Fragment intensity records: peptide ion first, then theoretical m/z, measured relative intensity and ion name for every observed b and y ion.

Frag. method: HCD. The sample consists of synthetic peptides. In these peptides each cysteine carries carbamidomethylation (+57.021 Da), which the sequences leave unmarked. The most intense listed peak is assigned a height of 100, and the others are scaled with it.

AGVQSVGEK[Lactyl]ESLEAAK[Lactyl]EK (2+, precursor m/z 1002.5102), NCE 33
129.066 4 b2
147.113 11 y1
228.134 48 b3
276.155 10 y2
356.193 18 b4
443.225 18 b5
476.271 45 y3
542.293 6 b6
547.309 40 y4
618.346 39 y5
747.388 34 y6
860.472 16 y7
947.504 46 y8
1076.547 40 y9
1276.663 38 y10
1405.706 13 y11
1462.727 100 y12
1561.796 19 y13
1648.828 35 y14

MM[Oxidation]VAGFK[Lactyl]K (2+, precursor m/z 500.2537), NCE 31
147.113 20 y1
279.083 83 b2
311.682 1 y5++
347.229 42 y2
378.152 19 b3
427.201 1 b7++
434.733 7 y7++
449.189 4 b4
494.297 9 y3
506.210 1 b5
551.319 42 y4
622.356 75 y5
653.279 2 b6
721.424 100 y6
868.460 17 y7

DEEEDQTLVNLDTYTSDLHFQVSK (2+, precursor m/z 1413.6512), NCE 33
147.113 13 y1
234.145 29 y2
245.077 78 b2
333.213 27 y3
374.119 100 b3
461.272 30 y4
503.162 50 b4
608.340 68 y5
618.189 36 b5
745.399 83 y6
746.247 24 b6
847.295 53 b7
858.483 49 y7
960.379 18 b8
973.510 19 y8
1059.448 23 b9
1060.542 29 y9
1161.590 15 y10
1162.574 27 y20++
1425.701 36 y12
1540.728 30 y13
1653.812 17 y14
1767.855 21 y15
1866.923 20 y16

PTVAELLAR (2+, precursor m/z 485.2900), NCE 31
175.119 35 y1
199.108 75 b2
246.156 11 y2
298.176 11 b3
359.240 17 y3
369.213 10 b4
386.240 1 y7++
436.764 1 y8++
472.324 31 y4
498.256 3 b5
601.367 43 y5
611.340 5 b6
672.404 91 y6
771.472 100 y7
795.461 2 b8
872.520 89 y8

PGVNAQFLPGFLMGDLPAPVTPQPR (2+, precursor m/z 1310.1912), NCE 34
155.081 21 b2
175.119 10 y1
254.150 18 b3
272.172 11 y2
368.193 51 b4
439.230 39 b5
497.283 24 y4
567.289 26 b6
598.331 13 y5
714.357 36 b7
794.452 25 y7
827.441 11 b8
865.489 4 y8
962.542 53 y9
1075.626 99 y10
1190.653 6 y11
1247.674 18 y12
1378.715 17 y13
1491.799 15 y14
1638.867 5 y15
1695.889 14 y16
1792.941 100 y17
1906.026 15 y18

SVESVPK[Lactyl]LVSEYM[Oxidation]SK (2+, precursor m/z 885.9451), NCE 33
147.113 11 y1
187.108 70 b2
234.145 22 y2
316.150 28 b3
381.180 9 y3
403.182 27 b4
544.244 16 y4
635.323 37 y10++
673.286 7 y5
760.318 29 y6
859.387 21 y7
972.471 16 y8
1172.587 9 y9
1269.640 100 y10
1368.708 4 y11
1455.740 4 y12

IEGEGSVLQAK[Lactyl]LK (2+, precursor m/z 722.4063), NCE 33
147.113 45 y1
243.134 62 b2
260.197 25 y2
300.155 27 b3
429.198 7 b4
460.313 27 y3
531.350 38 y4
659.409 37 y5
772.493 67 y6
871.561 24 y7
958.593 19 y8
1015.615 49 y9
1144.657 8 y10
1201.679 100 y11
1330.721 22 y12

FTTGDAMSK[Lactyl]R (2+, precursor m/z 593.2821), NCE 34
175.119 13 y1
249.123 14 b2
332.676 1 y5++
375.235 4 y2
462.267 26 y3
469.224 1 y8++
522.219 1 b5
593.308 31 y4
664.345 54 y5
779.372 26 y6
836.393 58 y7
937.441 100 y8
1038.488 19 y9

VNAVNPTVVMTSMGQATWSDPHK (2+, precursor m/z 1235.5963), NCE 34
147.113 4 y1
214.119 75 b2
284.172 16 y2
285.156 100 b3
381.224 90 y3
384.224 9 b4
496.251 9 y4
498.267 6 b5
583.283 14 y5
769.363 17 y6
795.436 6 b8
870.410 12 y7
941.448 11 y8
1126.528 17 y10
1257.568 5 y11
1344.600 11 y12
1445.648 12 y13
1576.688 12 y14
1675.757 11 y15